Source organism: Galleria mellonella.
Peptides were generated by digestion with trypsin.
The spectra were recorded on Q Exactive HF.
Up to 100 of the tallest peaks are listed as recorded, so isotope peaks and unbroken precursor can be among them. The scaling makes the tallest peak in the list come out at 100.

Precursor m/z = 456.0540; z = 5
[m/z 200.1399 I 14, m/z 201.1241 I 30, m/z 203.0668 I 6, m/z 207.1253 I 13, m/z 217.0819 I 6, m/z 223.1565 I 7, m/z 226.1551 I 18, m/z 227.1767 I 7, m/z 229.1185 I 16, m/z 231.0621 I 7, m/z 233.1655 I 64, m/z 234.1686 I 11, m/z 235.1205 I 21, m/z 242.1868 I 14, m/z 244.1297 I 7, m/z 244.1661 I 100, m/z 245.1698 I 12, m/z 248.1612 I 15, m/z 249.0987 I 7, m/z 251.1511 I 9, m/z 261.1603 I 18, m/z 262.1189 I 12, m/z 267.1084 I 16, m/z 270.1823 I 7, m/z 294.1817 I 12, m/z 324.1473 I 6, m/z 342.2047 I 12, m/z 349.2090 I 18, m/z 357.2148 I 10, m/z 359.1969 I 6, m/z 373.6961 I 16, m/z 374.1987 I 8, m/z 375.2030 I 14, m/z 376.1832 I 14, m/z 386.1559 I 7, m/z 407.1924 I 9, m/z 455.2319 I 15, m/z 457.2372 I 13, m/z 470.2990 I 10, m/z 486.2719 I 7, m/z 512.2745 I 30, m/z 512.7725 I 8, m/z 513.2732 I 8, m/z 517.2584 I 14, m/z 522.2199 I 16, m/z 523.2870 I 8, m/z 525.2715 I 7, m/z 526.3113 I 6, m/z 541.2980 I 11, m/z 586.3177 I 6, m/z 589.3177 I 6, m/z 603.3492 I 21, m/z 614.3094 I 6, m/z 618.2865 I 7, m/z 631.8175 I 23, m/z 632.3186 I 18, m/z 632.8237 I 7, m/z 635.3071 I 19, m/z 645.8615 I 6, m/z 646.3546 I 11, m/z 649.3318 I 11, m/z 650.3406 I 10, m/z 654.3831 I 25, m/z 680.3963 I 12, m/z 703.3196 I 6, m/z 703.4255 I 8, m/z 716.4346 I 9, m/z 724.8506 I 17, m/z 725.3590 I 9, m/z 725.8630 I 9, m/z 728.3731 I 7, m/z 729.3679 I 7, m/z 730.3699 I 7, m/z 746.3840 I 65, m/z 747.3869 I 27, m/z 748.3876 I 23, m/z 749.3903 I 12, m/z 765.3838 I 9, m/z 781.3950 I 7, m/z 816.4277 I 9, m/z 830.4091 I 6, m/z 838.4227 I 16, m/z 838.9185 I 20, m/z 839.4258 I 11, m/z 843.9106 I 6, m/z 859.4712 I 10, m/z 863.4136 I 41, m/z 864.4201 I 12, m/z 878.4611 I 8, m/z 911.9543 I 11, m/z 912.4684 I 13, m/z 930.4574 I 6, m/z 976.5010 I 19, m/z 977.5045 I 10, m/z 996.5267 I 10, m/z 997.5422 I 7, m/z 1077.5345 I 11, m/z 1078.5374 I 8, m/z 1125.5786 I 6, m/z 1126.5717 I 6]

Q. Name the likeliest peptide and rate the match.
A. VLKLFNLWHEHLPHYTTK
Probability correct: 0.99
Competing matches: none found

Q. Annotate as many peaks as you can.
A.
746.3840: y6
512.2745: y4
747.3869: y6 13C
631.8175: y10++
748.3876: y6 13C2
838.9185: y13++ 13C
632.3186: y10++ 13C
349.2090: y3
724.8506: y11++
373.6961: y6++
838.4227: y13++
248.1612: y2
375.2030: int(LFN)
749.3903: y6 13C3
839.4258: y13++ 13C2
649.3318: y5
911.9543: y14++
996.5267: y8
859.4712: y7
725.3590: y11++ 13C
725.8630: y11++ 13C2
513.2732: y4 13C
374.1987: y6++ 13C
728.3731: y6-H2O
781.3950: y12++
632.8237: y10++ 13C2
1125.5786: y9

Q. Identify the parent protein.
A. Acidic juvenile hormone-suppressible protein 1 (LOC113516266, A0ABM3N002), residues 433 to 450; it is shared, with other genes numbering 1.

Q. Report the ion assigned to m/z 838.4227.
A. The peak at m/z 838.4227 is assigned to y13++, which represents the last 13 residues (NLWHEHLPHYTTK), charge 2+.

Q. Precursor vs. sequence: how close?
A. Since the calculated m/z is 456.0526, the error works out to +3.1 ppm.